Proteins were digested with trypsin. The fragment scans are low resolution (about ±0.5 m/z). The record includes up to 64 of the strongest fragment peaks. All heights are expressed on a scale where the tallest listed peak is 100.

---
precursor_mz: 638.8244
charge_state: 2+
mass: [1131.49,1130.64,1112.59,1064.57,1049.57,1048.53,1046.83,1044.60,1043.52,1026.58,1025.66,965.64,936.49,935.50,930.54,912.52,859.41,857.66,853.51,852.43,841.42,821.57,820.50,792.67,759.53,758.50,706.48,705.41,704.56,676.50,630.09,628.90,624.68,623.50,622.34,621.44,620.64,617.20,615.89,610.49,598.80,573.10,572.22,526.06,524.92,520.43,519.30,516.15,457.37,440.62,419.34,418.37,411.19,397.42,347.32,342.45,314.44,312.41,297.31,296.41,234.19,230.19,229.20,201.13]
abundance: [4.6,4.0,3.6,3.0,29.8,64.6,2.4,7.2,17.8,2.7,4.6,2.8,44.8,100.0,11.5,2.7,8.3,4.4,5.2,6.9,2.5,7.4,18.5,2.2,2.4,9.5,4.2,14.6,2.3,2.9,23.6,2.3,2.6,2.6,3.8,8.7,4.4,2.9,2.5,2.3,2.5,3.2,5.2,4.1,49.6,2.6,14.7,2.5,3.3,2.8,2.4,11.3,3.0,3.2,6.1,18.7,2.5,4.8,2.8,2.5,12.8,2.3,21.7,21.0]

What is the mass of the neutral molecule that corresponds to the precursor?
1275.634 Da, the result of (m/z minus 1.00728) times 2.

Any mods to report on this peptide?
No, nothing to report.

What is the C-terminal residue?
K (lysine).

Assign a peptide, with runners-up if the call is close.
DLIDDWTALSK - 0.99

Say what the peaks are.
y2 = 234.19, y3 = 347.32, y4 = 418.37, y5 = 519.30, y6 = 705.41, y7 = 820.50, y8 = 935.50, y9 = 1048.53, y9^2 = 524.92, b2 = 229.20, b3 = 342.45, b4 = 457.37, b5 = 572.22, b6 = 758.50, b7 = 859.41, b8 = 930.54, b9 = 1043.52, b10 = 1130.64, b7-H2O = 841.42, b8-H2O = 912.52, b10-H2O = 1112.59, a2 = 201.13, prec-H2O^2 = 630.09, y4 isotope = 419.34, y5 isotope = 520.43, y6 isotope = 706.48, b6 isotope = 759.53, y7 isotope = 821.57, y8 isotope = 936.49, b9 isotope = 1044.60, y9 isotope = 1049.57